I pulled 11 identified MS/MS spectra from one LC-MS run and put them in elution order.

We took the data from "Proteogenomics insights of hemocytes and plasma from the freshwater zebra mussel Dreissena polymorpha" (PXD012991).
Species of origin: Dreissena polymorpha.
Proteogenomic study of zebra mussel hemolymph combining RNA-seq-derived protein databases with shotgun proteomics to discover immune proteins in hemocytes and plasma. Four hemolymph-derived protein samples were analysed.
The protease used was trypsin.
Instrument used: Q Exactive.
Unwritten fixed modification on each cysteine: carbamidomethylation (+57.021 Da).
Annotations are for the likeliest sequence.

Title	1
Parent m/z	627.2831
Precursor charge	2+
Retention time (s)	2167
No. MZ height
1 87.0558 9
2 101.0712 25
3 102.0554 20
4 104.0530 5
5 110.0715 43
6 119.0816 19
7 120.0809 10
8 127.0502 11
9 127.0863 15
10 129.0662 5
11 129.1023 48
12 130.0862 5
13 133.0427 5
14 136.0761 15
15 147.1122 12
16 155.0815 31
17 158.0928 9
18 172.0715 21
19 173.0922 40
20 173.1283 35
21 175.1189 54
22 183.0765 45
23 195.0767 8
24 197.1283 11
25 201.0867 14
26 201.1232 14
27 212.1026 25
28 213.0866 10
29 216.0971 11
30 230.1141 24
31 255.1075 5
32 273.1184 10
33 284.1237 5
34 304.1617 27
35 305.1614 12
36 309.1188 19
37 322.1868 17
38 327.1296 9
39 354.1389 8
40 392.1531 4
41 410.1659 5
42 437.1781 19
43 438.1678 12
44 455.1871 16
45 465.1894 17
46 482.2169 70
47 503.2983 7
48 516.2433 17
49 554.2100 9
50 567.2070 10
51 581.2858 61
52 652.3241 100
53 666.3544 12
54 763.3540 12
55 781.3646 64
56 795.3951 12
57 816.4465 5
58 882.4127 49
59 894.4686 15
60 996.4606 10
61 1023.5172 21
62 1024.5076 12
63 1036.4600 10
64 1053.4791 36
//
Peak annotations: 175.1189 = y1, 322.1868 = y2, 482.2169 = y3, 581.2858 = y4, 652.3241 = y5, 781.3646 = y6, 882.4127 = y7, 996.4606 = y8, 1053.4791 = y9, 201.0867 = b2, 158.0928 = y1-NH3, 305.1614 = y2-NH3, 465.1894 = y3-NH3, 763.3540 = y6-H2O, 1036.4600 = y9-NH3, 183.0765 = b2-H2O, 354.1389 = b4-H2O, 455.1871 = b5-H2O, 102.0554 = a1, 173.0922 = a2, 230.1141 = a3, 101.0712 = int AG-CO, 129.0662 = int AG, 172.0715 = int GN, 216.0971 = int NT, 255.1075 = int GNT-H2O, 273.1184 = int GNT, 87.0558 = immonium N, 120.0809 = immonium F, 133.0427 = immonium C(cam)
Interpretation: EAGNTEAVCFR
Confidence: firm, 99%
Bonds covered: 9 of 10
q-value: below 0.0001
Species: Dreissena polymorpha

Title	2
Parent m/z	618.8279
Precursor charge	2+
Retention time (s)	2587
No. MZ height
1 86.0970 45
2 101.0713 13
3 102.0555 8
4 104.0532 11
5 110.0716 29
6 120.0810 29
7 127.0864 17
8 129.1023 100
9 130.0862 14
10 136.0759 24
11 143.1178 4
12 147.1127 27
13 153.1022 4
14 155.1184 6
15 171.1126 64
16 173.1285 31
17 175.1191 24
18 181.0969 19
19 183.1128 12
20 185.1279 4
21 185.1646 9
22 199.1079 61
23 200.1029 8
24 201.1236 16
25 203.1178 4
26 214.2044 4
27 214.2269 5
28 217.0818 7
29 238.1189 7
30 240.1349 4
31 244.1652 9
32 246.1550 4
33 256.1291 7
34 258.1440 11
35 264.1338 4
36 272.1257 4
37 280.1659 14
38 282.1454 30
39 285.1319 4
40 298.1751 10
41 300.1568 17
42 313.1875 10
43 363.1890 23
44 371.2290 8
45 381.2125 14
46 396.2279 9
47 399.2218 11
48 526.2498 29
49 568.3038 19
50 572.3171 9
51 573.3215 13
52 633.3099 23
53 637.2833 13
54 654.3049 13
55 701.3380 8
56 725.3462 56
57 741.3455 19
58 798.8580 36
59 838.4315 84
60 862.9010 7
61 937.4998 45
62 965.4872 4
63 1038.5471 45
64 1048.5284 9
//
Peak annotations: 147.1127 = y1, 363.1890 = y3, 526.2498 = y4, 654.3049 = y5, 725.3462 = y6, 838.4315 = y7, 937.4998 = y8, 1038.5471 = y9, 568.3038 = y10++, 199.1079 = b2, 300.1568 = b3, 399.2218 = b4, 129.1023 = y1-H2O, 130.0862 = y1-NH3, 258.1440 = y2-H2O, 637.2833 = y5-NH3, 181.0969 = b2-H2O, 282.1454 = b3-H2O, 381.2125 = b4-H2O, 171.1126 = a2, 371.2290 = a4, 173.1285 = int TV-CO, 183.1128 = int TV-H2O, 185.1279 = int LA, 200.1029 = int AQ, 201.1236 = int TV, 217.0818 = int SE, 280.1659 = int PTV-H2O, 298.1751 = int PTV, 313.1875 = int LAQ, 86.0970 = immonium L/I, 101.0713 = immonium Q, 102.0555 = immonium E, 136.0759 = immonium Y
Interpretation: TPTVLAQYSEK
Confidence: firm, 99%
Bonds covered: 9 of 10
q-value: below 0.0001
Species: Dreissena polymorpha

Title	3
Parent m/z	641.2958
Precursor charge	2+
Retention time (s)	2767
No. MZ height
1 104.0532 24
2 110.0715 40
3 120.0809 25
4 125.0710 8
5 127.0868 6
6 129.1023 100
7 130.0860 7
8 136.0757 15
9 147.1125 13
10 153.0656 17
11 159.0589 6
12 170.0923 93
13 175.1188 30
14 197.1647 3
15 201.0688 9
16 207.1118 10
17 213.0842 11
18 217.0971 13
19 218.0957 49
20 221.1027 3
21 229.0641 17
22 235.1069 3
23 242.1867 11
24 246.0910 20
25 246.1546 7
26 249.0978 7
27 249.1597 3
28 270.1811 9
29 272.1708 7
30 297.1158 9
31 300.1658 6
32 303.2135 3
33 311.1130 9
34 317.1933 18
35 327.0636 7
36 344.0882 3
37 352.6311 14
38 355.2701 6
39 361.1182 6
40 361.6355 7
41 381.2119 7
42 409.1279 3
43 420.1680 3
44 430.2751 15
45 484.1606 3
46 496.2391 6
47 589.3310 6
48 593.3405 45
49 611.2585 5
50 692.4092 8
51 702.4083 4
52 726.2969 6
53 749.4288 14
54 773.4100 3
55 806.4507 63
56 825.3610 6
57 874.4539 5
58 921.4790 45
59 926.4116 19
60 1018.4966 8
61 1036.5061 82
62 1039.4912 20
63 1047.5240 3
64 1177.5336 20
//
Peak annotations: 175.1188 = y1, 246.1546 = y2, 317.1933 = y3, 430.2751 = y4, 593.3405 = y5, 692.4092 = y6, 749.4288 = y7, 806.4507 = y8, 921.4790 = y9, 1036.5061 = y10, 246.0910 = b2, 361.1182 = b3, 300.1658 = y3-NH3, 1018.4966 = y10-H2O, 229.0641 = b2-NH3, 344.0882 = b3-NH3, 218.0957 = a2, 104.0532 = immonium M, 136.0757 = immonium Y
Interpretation: NMDDGGVYIAAR
Confidence: firm, 99%
Bonds covered: 10 of 11
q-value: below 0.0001
Species: Dreissena polymorpha
Probable co-eluting peptide: IKITVDDDSFK, charge 2, m/z 640.84; its peaks: 147.1125 = y1, 242.1867 = b2, 355.2701 = b3, 381.2119 = y3, 496.2391 = y4, 726.2969 = y6, 825.3610 = y7, 926.4116 = y8, 1039.4912 = y9

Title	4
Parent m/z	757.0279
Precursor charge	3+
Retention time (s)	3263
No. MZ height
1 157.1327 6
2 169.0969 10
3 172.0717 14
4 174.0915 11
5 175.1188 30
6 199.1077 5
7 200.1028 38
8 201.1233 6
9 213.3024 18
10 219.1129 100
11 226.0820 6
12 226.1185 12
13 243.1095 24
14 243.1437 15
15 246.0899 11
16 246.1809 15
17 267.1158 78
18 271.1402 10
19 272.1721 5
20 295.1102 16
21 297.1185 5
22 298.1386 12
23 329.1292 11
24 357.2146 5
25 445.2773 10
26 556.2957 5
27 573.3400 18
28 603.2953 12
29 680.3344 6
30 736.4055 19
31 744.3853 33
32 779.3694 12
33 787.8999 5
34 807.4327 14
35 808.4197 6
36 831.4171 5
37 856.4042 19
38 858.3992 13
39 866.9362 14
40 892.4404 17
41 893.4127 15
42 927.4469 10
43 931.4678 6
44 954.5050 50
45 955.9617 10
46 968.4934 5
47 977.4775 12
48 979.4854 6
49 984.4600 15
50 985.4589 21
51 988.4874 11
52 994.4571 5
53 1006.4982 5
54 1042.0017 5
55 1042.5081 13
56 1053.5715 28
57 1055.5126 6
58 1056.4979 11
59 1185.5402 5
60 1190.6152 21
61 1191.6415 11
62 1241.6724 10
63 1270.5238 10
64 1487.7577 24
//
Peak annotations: 246.1809 = y2, 445.2773 = y4, 573.3400 = y6, 736.4055 = y7, 807.4327 = y8, 954.5050 = y9, 1053.5715 = y10, 1487.7577 = y14, 744.3853 = y14++, 787.8999 = y15++, 831.4171 = y16++, 866.9362 = y17++, 295.1102 = b2, 357.2146 = y3-NH3, 267.1158 = a2, 200.1028 = int GAA, 243.1095 = int NGA, 271.1402 = int AAQ, 298.1386 = int PEA
Interpretation: YMNGAASSPEAHVFAYGAAQVK
Confidence: firm, 99%
Bonds covered: 12 of 21
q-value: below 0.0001
Species: Dreissena polymorpha

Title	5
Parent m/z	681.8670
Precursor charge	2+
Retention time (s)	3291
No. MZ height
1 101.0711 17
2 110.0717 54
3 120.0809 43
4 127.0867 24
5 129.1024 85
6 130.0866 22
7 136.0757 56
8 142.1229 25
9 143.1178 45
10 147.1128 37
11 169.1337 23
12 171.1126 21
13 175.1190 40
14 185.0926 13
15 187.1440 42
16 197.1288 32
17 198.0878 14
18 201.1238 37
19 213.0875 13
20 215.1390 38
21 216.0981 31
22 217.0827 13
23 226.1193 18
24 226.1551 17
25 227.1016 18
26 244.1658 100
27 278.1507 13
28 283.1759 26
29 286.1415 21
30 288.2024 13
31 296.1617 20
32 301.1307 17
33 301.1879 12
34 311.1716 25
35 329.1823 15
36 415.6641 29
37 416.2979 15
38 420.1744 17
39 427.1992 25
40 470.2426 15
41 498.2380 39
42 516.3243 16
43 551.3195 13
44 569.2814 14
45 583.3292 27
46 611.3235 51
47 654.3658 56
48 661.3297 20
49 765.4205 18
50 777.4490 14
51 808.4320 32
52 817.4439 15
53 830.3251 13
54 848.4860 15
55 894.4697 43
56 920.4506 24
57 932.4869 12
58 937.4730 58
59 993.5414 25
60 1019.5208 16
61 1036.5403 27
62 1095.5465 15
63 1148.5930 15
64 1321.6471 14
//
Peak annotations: 147.1128 = y1, 244.1658 = y2, 777.4490 = y7, 848.4860 = y8, 1148.5930 = y11, 215.1390 = b2, 129.1024 = y1-H2O, 130.0866 = y1-NH3, 226.1551 = y2-H2O, 197.1288 = b2-H2O, 187.1440 = a2, 101.0711 = immonium Q, 136.0757 = immonium Y
Interpretation: LTDGQASYLGIPK
Confidence: good, 90%
Bonds covered: 5 of 12
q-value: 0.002
Species: Dreissena polymorpha

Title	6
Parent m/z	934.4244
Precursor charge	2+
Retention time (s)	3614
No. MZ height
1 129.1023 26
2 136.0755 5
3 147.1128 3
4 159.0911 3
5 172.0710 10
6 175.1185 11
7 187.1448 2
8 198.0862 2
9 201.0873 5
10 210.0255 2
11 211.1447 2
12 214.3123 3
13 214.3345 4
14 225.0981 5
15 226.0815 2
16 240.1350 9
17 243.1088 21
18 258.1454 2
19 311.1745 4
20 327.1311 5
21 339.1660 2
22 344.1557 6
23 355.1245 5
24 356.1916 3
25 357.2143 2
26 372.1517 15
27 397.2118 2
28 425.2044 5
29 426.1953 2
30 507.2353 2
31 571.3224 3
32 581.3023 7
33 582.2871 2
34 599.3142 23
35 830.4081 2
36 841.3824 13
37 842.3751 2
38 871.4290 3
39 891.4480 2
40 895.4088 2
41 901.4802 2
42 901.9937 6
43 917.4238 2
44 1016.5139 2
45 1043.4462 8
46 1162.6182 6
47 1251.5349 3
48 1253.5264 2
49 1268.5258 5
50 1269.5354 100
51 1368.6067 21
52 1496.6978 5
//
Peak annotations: 175.1185 = y1, 841.3824 = y5, 1043.4462 = y7, 1269.5354 = y9, 1368.6067 = y10, 1496.6978 = y11, 172.0710 = b2, 243.1088 = b3, 372.1517 = b4, 599.3142 = b6, 507.2353 = y3-NH3, 1251.5349 = y9-H2O, 225.0981 = b3-H2O, 226.0815 = b3-NH3, 355.1245 = b4-NH3, 581.3023 = b6-H2O, 582.2871 = b6-NH3, 895.4088 = b9-NH3, 344.1557 = a4, 571.3224 = a6, 201.0873 = int AE, 240.1350 = int EK-H2O, 258.1454 = int EK, 357.2143 = int EKV, 136.0755 = immonium Y, 159.0911 = immonium W
Interpretation: GNAEKVPESDMWWYR
Confidence: firm, 99%
Bonds covered: 8 of 14
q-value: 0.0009
Species: Dreissena polymorpha

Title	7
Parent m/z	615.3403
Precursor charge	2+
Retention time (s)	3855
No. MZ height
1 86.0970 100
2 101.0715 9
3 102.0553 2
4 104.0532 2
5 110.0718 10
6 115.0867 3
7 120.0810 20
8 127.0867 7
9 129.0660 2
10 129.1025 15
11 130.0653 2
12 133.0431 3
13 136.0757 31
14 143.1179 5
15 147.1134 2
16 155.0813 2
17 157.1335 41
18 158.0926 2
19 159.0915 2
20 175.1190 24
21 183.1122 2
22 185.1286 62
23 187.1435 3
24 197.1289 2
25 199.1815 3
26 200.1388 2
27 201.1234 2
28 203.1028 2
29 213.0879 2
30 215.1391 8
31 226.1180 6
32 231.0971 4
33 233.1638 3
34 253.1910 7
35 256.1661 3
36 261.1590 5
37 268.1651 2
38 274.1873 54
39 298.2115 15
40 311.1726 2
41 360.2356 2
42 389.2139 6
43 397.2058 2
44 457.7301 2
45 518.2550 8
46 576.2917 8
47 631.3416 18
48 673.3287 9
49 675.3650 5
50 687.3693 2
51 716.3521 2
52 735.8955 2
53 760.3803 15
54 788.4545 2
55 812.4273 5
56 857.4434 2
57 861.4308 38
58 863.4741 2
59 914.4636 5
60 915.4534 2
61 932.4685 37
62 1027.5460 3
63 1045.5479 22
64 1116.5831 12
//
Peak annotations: 175.1190 = y1, 274.1873 = y2, 389.2139 = y3, 518.2550 = y4, 631.3416 = y5, 760.3803 = y6, 861.4308 = y7, 932.4685 = y8, 1045.5479 = y9, 1116.5831 = y10, 185.1286 = b2, 298.2115 = b3, 158.0926 = y1-NH3, 914.4636 = y8-H2O, 457.7301 = y8-H2O++, 1027.5460 = y9-H2O, 157.1335 = a2, 203.1028 = int TE-CO, 213.0879 = int TE-H2O, 231.0971 = int TE, 256.1661 = int ALA, 86.0970 = immonium L/I, 102.0553 = immonium E
Interpretation: IALATELEDVR
Confidence: firm, 99%
Bonds covered: 10 of 10
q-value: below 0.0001
Species: Dreissena polymorpha

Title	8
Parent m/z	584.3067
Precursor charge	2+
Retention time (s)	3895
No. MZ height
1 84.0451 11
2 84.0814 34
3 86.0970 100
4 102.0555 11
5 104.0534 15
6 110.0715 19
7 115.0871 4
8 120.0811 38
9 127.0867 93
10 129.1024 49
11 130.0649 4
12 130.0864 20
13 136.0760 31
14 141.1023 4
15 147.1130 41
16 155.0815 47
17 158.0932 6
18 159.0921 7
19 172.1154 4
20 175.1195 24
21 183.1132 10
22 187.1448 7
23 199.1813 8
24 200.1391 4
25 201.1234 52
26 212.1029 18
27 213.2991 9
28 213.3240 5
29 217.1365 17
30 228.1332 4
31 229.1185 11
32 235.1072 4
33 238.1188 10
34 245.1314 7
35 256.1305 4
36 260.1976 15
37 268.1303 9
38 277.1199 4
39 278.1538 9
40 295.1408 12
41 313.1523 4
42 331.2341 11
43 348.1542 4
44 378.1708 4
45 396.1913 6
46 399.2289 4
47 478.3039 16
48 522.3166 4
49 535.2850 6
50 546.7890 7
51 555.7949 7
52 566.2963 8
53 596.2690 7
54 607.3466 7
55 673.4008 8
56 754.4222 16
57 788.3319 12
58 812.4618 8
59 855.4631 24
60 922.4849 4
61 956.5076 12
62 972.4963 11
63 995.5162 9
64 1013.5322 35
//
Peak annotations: 147.1130 = y1, 260.1976 = y2, 331.2341 = y3, 478.3039 = y4, 607.3466 = y5, 754.4222 = y6, 855.4631 = y7, 956.5076 = y8, 1013.5322 = y9, 555.7949 = y10++, 155.0815 = b2, 212.1029 = b3, 313.1523 = b4, 129.1024 = y1-H2O, 130.0864 = y1-NH3, 995.5162 = y9-H2O, 546.7890 = y10-H2O++, 295.1408 = b4-H2O, 396.1913 = b5-H2O, 127.0867 = a2, 238.1188 = int PGT-H2O, 256.1305 = int PGT, 277.1199 = int FE, 348.1542 = int EFA, 84.0451 = immonium E-H2O, 84.0814 = immonium K-NH3, 86.0970 = immonium L/I, 102.0555 = immonium E, 120.0811 = immonium F
Interpretation: GPGTTFEFALK
Confidence: firm, 99%
Bonds covered: 10 of 10
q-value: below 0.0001
Species: Dreissena polymorpha

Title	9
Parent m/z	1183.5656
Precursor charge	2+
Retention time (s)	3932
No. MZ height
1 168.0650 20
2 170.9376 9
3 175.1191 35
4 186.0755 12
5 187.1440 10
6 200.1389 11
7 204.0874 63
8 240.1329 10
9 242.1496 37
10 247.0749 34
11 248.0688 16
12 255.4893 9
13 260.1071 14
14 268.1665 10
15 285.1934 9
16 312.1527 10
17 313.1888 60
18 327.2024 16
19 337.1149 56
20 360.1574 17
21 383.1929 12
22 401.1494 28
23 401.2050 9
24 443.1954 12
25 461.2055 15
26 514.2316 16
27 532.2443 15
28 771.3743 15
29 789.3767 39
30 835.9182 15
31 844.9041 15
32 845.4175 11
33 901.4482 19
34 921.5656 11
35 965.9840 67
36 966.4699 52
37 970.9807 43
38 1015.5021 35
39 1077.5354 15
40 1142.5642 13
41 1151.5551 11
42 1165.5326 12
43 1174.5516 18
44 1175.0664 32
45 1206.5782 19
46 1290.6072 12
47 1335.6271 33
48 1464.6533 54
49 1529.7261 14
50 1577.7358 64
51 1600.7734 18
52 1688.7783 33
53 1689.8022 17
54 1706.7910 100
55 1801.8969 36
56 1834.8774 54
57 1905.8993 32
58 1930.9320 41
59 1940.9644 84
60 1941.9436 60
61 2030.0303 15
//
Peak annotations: 337.1149 = y3, 1077.5354 = y10, 1206.5782 = y11, 1335.6271 = y12, 1464.6533 = y13, 1577.7358 = y14, 1706.7910 = y15, 1834.8774 = y16, 1905.8993 = y17, 247.0749 = b2, 360.1574 = b3, 461.2055 = b4, 532.2443 = b5, 789.3767 = b7, 844.9041 = b15++, 1801.8969 = b16, 901.4482 = b16++, 1930.9320 = b17, 965.9840 = b17++, 2030.0303 = b18, 1015.5021 = b18++, 1688.7783 = y15-H2O, 443.1954 = b4-H2O, 514.2316 = b5-H2O, 771.3743 = b7-H2O, 1600.7734 = b14-NH3, 835.9182 = b15-H2O++, 1174.5516 = parent-H2O++, 1175.0664 = parent-NH3++, 200.1389 = int AK, 248.0688 = int CS, 260.1071 = int VC, 401.2050 = int DLTA
Interpretation: MDLTAKELEEERATALEVCSA
Confidence: firm, 99%
Bonds covered: 14 of 20
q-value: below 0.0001

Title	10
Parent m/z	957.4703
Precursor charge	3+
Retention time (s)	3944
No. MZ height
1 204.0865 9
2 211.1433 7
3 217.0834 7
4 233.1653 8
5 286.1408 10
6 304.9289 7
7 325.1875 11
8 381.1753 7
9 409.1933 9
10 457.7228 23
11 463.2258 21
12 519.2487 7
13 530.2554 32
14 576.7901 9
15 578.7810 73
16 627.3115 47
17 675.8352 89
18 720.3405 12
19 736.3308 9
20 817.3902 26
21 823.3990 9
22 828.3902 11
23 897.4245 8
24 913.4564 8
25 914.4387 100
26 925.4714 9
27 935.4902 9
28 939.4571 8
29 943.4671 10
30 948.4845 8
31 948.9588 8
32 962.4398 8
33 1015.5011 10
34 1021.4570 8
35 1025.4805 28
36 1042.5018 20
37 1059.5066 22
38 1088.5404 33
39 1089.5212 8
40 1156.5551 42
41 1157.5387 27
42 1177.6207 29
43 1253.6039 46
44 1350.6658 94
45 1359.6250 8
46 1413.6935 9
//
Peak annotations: 720.3405 = y6, 817.3902 = y7, 409.1933 = y7++, 914.4387 = y8, 457.7228 = y8++, 1042.5018 = y9, 1157.5387 = y10, 1359.6250 = y12, 925.4714 = b8, 1088.5404 = b9, 897.4245 = y8-NH3, 1025.4805 = y9-NH3, 233.1653 = a2, 325.1875 = int PVQ
Interpretation: FLPLSTHEYPVQVTTDQPPPESMTR
Confidence: good, 90%
Bonds covered: 8 of 24
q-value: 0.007
Species: Dreissena polymorpha

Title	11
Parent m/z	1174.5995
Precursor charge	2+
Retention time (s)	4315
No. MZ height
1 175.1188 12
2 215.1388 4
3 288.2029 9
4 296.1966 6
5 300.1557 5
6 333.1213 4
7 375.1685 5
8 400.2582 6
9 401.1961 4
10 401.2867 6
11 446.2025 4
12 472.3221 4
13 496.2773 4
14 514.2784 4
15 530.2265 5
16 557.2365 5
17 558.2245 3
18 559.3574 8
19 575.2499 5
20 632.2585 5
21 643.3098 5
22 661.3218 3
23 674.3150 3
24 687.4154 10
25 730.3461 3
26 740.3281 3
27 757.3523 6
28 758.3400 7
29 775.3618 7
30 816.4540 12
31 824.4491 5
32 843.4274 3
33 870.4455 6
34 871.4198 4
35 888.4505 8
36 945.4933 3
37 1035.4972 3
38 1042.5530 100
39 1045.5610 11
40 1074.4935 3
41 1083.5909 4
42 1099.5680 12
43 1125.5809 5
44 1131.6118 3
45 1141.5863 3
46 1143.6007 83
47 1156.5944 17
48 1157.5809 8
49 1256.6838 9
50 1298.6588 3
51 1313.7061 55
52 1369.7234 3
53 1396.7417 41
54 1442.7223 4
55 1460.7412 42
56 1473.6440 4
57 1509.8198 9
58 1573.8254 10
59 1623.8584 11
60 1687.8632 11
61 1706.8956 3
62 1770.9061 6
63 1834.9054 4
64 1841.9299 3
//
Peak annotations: 175.1188 = y1, 288.2029 = y2, 401.2867 = y3, 472.3221 = y4, 559.3574 = y5, 687.4154 = y6, 816.4540 = y7, 945.4933 = y8, 1042.5530 = y9, 1143.6007 = y10, 1256.6838 = y11, 1313.7061 = y12, 1460.7412 = y13, 1573.8254 = y14, 1687.8632 = y15, 1834.9054 = y16, 215.1388 = b2, 661.3218 = b6, 775.3618 = b7, 888.4505 = b8, 1125.5809 = y10-H2O, 1396.7417 = y13-CH4SO, 1442.7223 = y13-H2O, 1509.8198 = y14-CH4SO, 1770.9061 = y16-CH4SO, 1841.9299 = y17-CH4SO, 296.1966 = b3-H2O, 496.2773 = b5-H2O, 643.3098 = b6-H2O, 757.3523 = b7-H2O, 758.3400 = b7-NH3, 824.4491 = b8-CH4SO, 870.4455 = b8-H2O, 871.4198 = b8-NH3, 1074.4935 = b10-H2O, 1141.5863 = b11-CH4SO, 300.1557 = int VEA, 333.1213 = int AM[+15.9949]N, 375.1685 = int M[+15.9949]NI
Interpretation: LTVEAM[+15.9949]NIM[+15.9949]GITPEEQSALLR
Confidence: firm, 99%
Bonds covered: 17 of 20
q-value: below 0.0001
Species: Dreissena polymorpha